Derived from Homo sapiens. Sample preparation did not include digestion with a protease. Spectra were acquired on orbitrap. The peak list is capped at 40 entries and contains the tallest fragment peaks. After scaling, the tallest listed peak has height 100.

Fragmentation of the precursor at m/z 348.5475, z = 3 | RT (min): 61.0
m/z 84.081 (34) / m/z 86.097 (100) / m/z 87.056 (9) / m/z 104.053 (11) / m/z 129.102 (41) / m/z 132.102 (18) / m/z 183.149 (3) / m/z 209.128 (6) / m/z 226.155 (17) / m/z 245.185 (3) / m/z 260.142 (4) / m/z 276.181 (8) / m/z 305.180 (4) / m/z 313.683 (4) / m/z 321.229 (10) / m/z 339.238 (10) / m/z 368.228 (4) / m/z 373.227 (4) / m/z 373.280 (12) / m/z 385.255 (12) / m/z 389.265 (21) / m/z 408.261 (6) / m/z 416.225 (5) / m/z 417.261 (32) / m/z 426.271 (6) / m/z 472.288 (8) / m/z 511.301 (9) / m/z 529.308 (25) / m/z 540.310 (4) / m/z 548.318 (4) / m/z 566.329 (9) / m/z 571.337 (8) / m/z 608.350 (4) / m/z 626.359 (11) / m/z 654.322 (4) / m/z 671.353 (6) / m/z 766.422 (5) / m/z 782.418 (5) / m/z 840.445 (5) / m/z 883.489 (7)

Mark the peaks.
ion	m/z
imm(K-NH3)	84.081
imm(L/I)	86.097
imm(N)	87.056
imm(M)	104.053
y1	132.102
b2-NH3	209.128
b2	226.155
y2	245.185
int MK	260.142
b3-H2O	321.229
b3	339.238
int MKI	373.227
y3	373.280
b4-H2O	408.261
b4	426.271
b5	540.310
b6-NH3	654.322
b6	671.353
b7-NH3	782.418

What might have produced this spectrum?
KPLSNMKIL - very high

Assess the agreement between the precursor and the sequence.
That is an error of -0.2 ppm, since the calculated m/z is 348.5476.

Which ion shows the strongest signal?
Peak m/z 86.097 -> imm(L/I): the immonium ion of leucine or isoleucine.

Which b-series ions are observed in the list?
b2, b3, b4, b5 and b6.